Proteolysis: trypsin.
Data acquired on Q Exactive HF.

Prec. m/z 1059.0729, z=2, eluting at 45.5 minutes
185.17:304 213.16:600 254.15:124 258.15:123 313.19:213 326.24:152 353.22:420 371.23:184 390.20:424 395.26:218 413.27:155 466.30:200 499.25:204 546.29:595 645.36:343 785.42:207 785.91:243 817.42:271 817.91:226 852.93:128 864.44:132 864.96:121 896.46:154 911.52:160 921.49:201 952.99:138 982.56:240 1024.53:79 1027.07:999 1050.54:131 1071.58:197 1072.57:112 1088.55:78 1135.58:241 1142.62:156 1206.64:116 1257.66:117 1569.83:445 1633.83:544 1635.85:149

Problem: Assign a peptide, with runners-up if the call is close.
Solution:
  VIISAPSKDAPM(+15.99)FVVGVNEK (confident)

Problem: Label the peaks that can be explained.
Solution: a_2 (185.17) | b_2 (213.16) | y_2-H2O (258.15) | PSK internal (313.19) | b_3 (326.24) | y_3 (390.20) | b_4-H2O (395.26) | b_4 (413.27) | b_5-H2O (466.30) | PSKDA internal (499.25) | y_5 (546.29) | y_6 (645.36) | y_15-CH4SO++ (785.42) | y_15-CH4SO++ isotope (785.91) | y_15++ (817.42) | y_16++ (852.93) | y_17-CH4SO++ (864.44) | y_17++ (896.46) | b_9 (911.52) | b_18++ (921.49) | y_18++ (952.99) | b_10 (982.56) | p-CH4SO++ (1027.07) | p-NH3++ (1050.54) | y_10-CH4SO (1071.58) | y_10 (1135.58) | y_11-CH4SO (1142.62) | y_15-CH4SO (1569.83) | y_15 (1633.83)

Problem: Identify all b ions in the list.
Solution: b2, b3, b4, b9, b10 and b18.

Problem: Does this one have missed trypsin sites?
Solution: Yes: after K8 (1 in all).

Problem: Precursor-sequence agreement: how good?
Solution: We calculate m/z 1059.0692, so the error is +3.5 ppm.